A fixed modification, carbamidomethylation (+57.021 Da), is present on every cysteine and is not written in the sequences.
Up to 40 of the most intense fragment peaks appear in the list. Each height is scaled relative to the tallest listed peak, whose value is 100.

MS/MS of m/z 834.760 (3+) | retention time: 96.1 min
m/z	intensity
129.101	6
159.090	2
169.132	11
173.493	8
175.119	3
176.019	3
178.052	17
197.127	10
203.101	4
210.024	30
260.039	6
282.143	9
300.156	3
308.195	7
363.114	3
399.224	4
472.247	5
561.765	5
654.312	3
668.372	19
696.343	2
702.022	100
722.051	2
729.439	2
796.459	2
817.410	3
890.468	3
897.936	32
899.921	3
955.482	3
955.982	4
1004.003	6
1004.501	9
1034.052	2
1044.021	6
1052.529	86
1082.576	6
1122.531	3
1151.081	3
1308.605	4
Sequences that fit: {"TTPVPPLPNASNVCEEKPVPAER": "high, 90%"}
Calculated mass: 2501.2584 Da | Backbone bonds with an ion: 9 of 22 | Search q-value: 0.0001 | Order not fixed by the main ion series: L7-E16, P18-V19, P20-E22
Peak annotations:
* 175.119 = y1
* 203.101 = b2
* 282.143 = b3-H2O
* 300.156 = b3
* 308.195 = int PPL
* 399.224 = b4
* 472.247 = y4
* 668.372 = y6
* 796.459 = y7
* 955.482 = y17(2+)
* 955.982 = y17(2+) iso1
* 1004.003 = y18(2+)
* 1004.501 = y18(2+) iso1
* 1044.021 = y19-NH3(2+)
* 1052.529 = y19(2+)

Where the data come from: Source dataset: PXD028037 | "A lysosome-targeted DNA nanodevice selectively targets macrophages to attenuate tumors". The material is from Mus musculus. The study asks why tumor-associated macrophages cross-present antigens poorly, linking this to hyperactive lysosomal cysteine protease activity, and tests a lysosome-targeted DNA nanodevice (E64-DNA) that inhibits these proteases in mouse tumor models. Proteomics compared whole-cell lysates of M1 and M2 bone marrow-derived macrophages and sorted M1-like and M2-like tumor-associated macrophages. The digest was prepared with trypsin. Instrument: Orbitrap Fusion Lumos (fragmentation by HCD).